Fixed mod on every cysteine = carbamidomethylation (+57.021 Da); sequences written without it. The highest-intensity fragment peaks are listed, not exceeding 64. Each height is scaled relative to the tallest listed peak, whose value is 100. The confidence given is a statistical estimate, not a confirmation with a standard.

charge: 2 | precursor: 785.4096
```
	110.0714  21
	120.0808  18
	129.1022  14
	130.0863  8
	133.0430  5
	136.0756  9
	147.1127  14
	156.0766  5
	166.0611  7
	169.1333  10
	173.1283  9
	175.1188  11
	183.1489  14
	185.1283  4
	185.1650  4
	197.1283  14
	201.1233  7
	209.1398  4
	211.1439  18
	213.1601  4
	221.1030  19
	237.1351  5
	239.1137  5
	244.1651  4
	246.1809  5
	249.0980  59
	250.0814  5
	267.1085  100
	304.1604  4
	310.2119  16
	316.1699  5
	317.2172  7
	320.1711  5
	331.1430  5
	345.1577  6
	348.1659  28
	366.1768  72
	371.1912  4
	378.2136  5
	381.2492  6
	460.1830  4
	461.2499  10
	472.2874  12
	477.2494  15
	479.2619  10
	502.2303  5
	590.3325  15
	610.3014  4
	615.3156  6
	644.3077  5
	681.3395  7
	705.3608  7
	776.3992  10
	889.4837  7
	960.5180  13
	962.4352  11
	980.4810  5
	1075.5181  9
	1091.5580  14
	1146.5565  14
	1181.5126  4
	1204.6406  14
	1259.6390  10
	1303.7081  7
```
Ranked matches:
* EHVLMALADLCAVK	0.99
Elemental formula: C68H116N18O20S2
Calculated monoisotopic mass: 1568.8055 Da
Precursor error: -0.5 ppm
Neutral mass: 1568.805 Da
Order taken from the database: E1-H2
Identified fragments:
```
	110.0714  21 [imm. H]
	120.0808  18 [?]
	129.1022  14 [y1-H2O]
	130.0863  8 [y1-NH3]
	133.0430  5 [imm. C(cam)]
	136.0756  9 [?]
	147.1127  14 [y1]
	156.0766  5 [?]
	166.0611  7 [?]
	169.1333  10 [?]
	173.1283  9 [?]
	175.1188  11 [?]
	183.1489  14 [?]
	185.1283  4 [internal AL]
	185.1650  4 [internal VL-CO]
	197.1283  14 [?]
	201.1233  7 [?]
	209.1398  4 [internal HV-CO]
	211.1439  18 [?]
	213.1601  4 [internal VL]
	221.1030  19 [?]
	237.1351  5 [internal HV]
	239.1137  5 [a2]
	244.1651  4 [?]
	246.1809  5 [y2]
	249.0980  59 [b2-H2O]
	250.0814  5 [?]
	267.1085  100 [b2]
	304.1604  4 [?]
	310.2119  16 [?]
	316.1699  5 [internal LMA]
	317.2172  7 [y3]
	320.1711  5 [?]
	331.1430  5 [internal CAV]
	345.1577  6 [internal LCA]
	348.1659  28 [b3-H2O]
	366.1768  72 [b3]
	371.1912  4 [internal ALAD]
	378.2136  5 [?]
	381.2492  6 [?]
	460.1830  4 [internal ADLC]
	461.2499  10 [b4-H2O]
	472.2874  12 [?]
	477.2494  15 [y4]
	479.2619  10 [b4]
	502.2303  5 [?]
	590.3325  15 [y5]
	610.3014  4 [b5]
	615.3156  6 [?]
	644.3077  5 [?]
	681.3395  7 [b6]
	705.3608  7 [y6]
	776.3992  10 [y7]
	889.4837  7 [y8]
	960.5180  13 [y9]
	962.4352  11 [?]
	980.4810  5 [b9]
	1075.5181  9 [?]
	1091.5580  14 [y10]
	1146.5565  14 [?]
	1181.5126  4 [?]
	1204.6406  14 [y11]
	1259.6390  10 [?]
	1303.7081  7 [y12]
```

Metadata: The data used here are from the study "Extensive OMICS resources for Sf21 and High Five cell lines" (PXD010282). Organisms in this study: Spodoptera frugiperda and Trichoplusia ni. Enzyme: trypsin. The peak lists were processed by MaxQuant, which moves fragments of known charge to their 1+ m/z.